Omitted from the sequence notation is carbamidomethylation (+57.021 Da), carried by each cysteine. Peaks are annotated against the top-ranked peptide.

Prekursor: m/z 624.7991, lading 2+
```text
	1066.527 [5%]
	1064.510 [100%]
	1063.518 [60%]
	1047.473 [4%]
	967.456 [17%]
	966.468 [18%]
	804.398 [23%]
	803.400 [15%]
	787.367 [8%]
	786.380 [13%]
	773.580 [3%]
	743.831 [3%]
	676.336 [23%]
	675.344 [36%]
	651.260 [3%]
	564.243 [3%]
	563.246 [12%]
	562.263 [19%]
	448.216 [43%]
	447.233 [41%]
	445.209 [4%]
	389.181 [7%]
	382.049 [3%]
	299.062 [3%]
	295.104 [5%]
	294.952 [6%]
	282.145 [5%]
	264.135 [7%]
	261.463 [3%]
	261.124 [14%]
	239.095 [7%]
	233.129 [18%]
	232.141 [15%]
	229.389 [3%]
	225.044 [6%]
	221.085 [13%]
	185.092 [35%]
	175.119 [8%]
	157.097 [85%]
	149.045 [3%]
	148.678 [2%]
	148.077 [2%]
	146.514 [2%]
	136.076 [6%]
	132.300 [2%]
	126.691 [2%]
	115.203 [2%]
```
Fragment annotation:
1064.510 → y9
157.097 → a2
447.233 → y4
675.344 → y6
185.092 → b2
804.398 → y7
562.263 → y5
233.129 → int(PY-CO)
967.456 → y8
232.141 → y2
261.124 → int(PY)
786.380 → y7-H2O
175.119 → y1
787.367 → y7-NH3
264.135 → b3-H2O
136.076 → Y immonium
282.145 → b3
445.209 → b4
1047.473 → y9-NH3
Rank 1: SPPYQ(deam)LDSQGR [0.70]; or SPPYQLDSQ(deam)GR [0.20]; or SPPYQLDSQGR with an M+1 precursor [0.10]
From protein: Basal cell adhesion molecule (BCAM, P50895)
Location: 99-109
Species: Homo sapiens

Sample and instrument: Taxonomy: Homo sapiens. The peptides come from proteins digested with trypsin. Ion dissociation was performed by HCD.